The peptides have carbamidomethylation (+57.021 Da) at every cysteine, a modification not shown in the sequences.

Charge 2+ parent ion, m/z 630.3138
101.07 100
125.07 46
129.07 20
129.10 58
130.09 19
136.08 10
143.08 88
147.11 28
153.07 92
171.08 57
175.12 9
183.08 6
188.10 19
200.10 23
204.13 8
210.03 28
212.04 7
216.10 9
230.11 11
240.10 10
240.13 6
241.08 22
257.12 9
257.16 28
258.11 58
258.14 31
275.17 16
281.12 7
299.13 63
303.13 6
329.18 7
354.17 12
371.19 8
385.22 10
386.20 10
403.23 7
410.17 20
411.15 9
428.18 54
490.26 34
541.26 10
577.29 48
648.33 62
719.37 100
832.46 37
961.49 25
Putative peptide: [Acetyl]-GAQELAASSQQK
ID confidence: 75%
Not ruled out: anything else, probability 25%
Annotation: 147.11 y1 +K | 275.17 y2 +Q | 403.23 y3 +Q | 490.26 y4 +S | 577.29 y5 +S | 648.33 y6 +A | 719.37 y7 +A | 832.46 y8 +L | 961.49 y9 +E | 171.08 b2 +[Acetyl]-GA | 299.13 b3 +Q | 428.18 b4 +E | 541.26 b5 +L | 129.10 y1-H2O | 130.09 y1-NH3 | 257.16 y2-H2O | 258.14 y2-NH3 | 385.22 y3-H2O | 386.20 y3-NH3 | 153.07 b2-H2O | 281.12 b3-H2O | 410.17 b4-H2O | 411.15 b4-NH3 | 143.08 a2 | 188.10 int. SQ-CO | 200.10 int. AQ | 216.10 int. SQ | 230.11 int. AAS | 240.10 int. QE-H2O | 257.12 int. QQ | 258.11 int. QE | 303.13 int. SSQ | 371.19 int. QEL | 101.07 imm. Q

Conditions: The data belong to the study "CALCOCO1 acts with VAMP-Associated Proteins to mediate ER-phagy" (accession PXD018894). The origin of the sample is Homo sapiens. Experimental condition: strain: Flp-In T-REx HEK293; material: cell lysate; genotype: stable expression of EGFP-CALCOCO1; treatment: bait: EGFP-CALCOCO1; extract: GFP immunoprecipitate. The digest was prepared with trypsin. Measured on Q Exactive (HCD).